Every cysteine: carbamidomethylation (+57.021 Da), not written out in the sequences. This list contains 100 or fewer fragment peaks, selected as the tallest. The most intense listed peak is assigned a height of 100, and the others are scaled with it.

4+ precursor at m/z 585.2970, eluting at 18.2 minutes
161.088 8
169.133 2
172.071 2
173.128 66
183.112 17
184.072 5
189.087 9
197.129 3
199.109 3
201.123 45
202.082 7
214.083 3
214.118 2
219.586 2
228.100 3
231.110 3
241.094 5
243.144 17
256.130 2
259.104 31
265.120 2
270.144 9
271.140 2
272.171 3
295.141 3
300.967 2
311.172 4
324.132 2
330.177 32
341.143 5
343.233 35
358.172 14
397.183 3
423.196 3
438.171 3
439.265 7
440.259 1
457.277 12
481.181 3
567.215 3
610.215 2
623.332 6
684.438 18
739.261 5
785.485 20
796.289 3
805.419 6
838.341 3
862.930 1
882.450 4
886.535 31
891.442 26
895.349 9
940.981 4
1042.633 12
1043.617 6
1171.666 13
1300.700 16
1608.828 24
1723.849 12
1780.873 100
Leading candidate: VTSGGGVGDGGGHEEGVTTVKNPVK
Probability correct: 0.99
Modified residues: none
Chemical formula: C97H160N30O37
Mass error: +1.2 ppm
Bonds covered: 12 of 24
Source protein: Uncharacterized protein (SMACR_00612, A0A8S8ZL82)
Location: 152-176
Residues whose order the peaks leave open: V1-T2, S3-V7, G10-H13, G16-V17, V20-K21, P23-K25
Matched peaks:
m/z 169.133: int PV-CO
m/z 172.071: int GGG
m/z 173.128: a2+
m/z 183.112: b2-H2O+
m/z 184.072: int SGG-H2O
m/z 189.087: int TS
m/z 197.129: int PV
m/z 201.123: b2+
m/z 202.082: int SGG
m/z 214.118: int GGV
m/z 243.144: int KN
m/z 259.104: int SGGG
m/z 270.144: b3-H2O+
m/z 271.140: int GGGV
m/z 311.172: int NPV
m/z 324.132: int GHE
m/z 343.233: y3+
m/z 439.265: y4-H2O+
m/z 457.277: y4+
m/z 684.438: y6+
m/z 785.485: y7+
m/z 886.535: y8+
m/z 1042.633: y10+
m/z 1171.666: y11+
m/z 1300.700: y12+
m/z 1608.828: y16+
m/z 1723.849: y17+
m/z 1780.873: y18+

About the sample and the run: The analysed material came from Sordaria macrospora. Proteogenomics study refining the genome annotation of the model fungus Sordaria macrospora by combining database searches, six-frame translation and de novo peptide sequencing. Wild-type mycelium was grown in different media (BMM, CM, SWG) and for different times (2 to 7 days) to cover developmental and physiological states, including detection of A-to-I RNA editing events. Sample details: strain: R19027 (wild type); genotype: wild type; genome: PRJNA391581; material: mycelium; time: 7 days; medium: BMM liquid medium; method: trypsin digestion, pH 8. Digestion enzyme: trypsin.